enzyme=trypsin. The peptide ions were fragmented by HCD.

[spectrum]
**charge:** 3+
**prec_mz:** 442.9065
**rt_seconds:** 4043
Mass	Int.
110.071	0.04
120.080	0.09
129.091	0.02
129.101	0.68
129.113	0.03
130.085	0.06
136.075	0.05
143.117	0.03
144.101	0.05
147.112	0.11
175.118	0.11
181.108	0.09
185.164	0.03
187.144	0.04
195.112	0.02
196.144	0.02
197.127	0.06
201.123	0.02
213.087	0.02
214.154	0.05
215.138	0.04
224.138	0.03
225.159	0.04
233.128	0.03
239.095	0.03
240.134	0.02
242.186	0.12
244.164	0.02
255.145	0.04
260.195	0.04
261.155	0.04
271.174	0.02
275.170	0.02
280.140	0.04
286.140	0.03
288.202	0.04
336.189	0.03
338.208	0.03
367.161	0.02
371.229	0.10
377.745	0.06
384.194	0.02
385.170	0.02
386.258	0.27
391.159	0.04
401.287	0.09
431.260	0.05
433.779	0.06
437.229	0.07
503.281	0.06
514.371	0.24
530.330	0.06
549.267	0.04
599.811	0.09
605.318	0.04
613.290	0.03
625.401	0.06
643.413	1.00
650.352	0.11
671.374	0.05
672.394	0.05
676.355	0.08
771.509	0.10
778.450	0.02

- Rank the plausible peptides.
  KGESFKFDQLK
ID confidence: 99%

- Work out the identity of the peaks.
  * 129.101 = y1-18
* 242.186 = y2-18
* 147.112 = y1
* 650.352 = y5
* 371.229 = y3-17
* 120.080 = imm F
* 599.811 = y10(2+)
* 437.229 = parent-17(3+)
* 503.281 = y4
* 130.085 = y1-17
* 549.267 = b5
* 260.195 = y2
* 778.450 = y6
* 385.170 = b4-17
* 384.194 = b4-18